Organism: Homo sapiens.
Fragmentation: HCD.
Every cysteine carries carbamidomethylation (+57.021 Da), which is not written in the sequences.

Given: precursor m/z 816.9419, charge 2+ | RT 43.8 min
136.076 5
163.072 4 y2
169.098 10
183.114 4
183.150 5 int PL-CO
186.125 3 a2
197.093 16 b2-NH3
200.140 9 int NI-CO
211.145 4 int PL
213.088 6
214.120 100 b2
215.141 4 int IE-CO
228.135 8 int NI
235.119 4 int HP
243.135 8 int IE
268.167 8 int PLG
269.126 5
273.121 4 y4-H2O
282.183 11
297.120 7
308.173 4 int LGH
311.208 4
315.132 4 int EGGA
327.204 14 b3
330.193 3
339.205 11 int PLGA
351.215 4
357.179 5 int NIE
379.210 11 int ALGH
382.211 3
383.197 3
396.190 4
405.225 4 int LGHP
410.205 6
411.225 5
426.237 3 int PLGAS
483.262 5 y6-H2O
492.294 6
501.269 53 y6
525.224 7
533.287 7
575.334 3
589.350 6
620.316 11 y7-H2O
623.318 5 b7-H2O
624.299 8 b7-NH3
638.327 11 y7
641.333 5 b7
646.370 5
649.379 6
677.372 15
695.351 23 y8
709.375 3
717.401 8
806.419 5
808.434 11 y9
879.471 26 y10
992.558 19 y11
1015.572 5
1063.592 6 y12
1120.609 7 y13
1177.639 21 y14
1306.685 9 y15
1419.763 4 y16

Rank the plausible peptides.
VNIEGGAIALGHPLGASG - 99%

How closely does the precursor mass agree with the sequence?
The expected m/z is 816.9388, making the error +3.8 ppm.

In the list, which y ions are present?
y2, y6, y7, y8, y9, y10, y11, y12, y13, y14, y15 and y16.

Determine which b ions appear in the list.
b2, b3 and b7.

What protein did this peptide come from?
Acetyl-CoA acetyltransferase, cytosolic (ACAT2, Q9BWD1), residues 342 to 359.